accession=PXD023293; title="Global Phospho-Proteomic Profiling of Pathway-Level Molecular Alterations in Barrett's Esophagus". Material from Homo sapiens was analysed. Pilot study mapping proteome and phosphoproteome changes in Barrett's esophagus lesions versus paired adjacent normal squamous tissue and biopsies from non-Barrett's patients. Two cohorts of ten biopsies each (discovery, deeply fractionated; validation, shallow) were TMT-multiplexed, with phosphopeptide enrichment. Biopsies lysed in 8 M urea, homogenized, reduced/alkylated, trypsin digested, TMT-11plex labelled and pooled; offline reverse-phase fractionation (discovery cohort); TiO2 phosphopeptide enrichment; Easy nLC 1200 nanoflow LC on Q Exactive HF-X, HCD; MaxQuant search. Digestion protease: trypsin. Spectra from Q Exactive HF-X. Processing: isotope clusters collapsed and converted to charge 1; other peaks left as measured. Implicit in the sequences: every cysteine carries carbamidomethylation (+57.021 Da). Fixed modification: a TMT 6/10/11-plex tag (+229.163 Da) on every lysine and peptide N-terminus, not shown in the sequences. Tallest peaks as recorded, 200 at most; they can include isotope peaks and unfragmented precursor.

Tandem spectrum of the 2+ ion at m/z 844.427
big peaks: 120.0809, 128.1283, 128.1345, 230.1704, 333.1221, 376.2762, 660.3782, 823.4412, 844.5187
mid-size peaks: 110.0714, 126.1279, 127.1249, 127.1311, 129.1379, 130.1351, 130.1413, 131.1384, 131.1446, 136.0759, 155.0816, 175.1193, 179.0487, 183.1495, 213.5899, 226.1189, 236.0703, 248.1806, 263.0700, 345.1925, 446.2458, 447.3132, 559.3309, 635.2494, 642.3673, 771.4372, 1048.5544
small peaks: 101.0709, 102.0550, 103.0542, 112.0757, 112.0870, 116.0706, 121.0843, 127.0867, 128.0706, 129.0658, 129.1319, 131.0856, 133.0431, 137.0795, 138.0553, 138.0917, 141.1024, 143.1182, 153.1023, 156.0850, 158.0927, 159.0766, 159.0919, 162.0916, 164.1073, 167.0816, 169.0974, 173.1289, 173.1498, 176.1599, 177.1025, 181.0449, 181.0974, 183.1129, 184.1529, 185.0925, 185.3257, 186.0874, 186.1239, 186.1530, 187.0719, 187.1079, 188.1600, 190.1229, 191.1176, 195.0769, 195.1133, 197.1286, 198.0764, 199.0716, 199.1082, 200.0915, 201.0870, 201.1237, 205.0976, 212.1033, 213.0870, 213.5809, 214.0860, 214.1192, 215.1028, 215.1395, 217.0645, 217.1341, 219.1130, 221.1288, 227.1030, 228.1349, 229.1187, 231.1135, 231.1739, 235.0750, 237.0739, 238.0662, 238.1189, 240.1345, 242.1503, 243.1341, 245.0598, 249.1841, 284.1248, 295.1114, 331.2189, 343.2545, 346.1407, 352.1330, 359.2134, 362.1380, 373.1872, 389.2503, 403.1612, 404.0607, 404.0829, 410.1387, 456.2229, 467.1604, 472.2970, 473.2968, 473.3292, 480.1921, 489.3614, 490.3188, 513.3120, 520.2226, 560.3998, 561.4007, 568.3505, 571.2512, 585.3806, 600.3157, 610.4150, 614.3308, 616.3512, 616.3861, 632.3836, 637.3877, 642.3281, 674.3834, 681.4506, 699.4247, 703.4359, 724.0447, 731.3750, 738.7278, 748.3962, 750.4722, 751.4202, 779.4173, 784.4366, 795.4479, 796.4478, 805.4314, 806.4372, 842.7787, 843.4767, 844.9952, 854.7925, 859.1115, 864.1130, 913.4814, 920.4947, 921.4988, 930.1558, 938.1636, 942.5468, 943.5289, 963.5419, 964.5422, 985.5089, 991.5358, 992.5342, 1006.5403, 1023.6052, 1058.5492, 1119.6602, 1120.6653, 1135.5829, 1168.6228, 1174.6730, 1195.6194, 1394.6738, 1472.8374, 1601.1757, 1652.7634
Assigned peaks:
- 331.2189: b1+
- 446.2458: b2+
- 559.3309: b3+
- 660.3782: b4+
- 823.4412: b5+
- 920.4947: b6+
- 991.5358: b7+
- 1048.5544: b8+
- 1195.6194: b9+
- 642.3673: b4-H2O+
- 805.4314: b5-H2O+
- 632.3836: a4+
- 795.4479: a5+
- 963.5419: a7+
- 226.1189: int(PAG)
- 352.1330: int(GFM(+15.99))
- 362.1380: int(M(+15.99)DV)
- 373.1872: int(PAGF)
- 410.1387: int(FM(+15.99)D)
- 467.1604: int(GFM(+15.99)D)
- 520.2226: int(PAGFM(+15.99))
- 635.2494: int(PAGFM(+15.99)D)
- 120.0809: F immonium
- 136.0759: Y immonium
- 230.1704: whole tag
- 126.1279: tag reporter
- 127.1249: tag reporter
- 127.1311: tag reporter
- 128.1283: tag reporter
- 128.1345: tag reporter
- 129.1319: tag reporter
- 129.1379: tag reporter
- 130.1351: tag reporter
- 130.1413: tag reporter
- 131.1384: tag reporter
- 131.1446: tag reporter
- 121.0843: F immonium isotope
- 137.0795: Y immonium isotope
- 231.1739: whole tag isotope
- 992.5342: b7+ isotope
Putative peptide: TDITYPAGFM(+15.99)DVI
Certainty: 99%
Competing matches: -
Calculated monoisotopic mass: 1686.8378 Da; Intensity explained: 50%; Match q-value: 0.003; Taxon: Homo sapiens; Peptide ends: one end was not made by the enzyme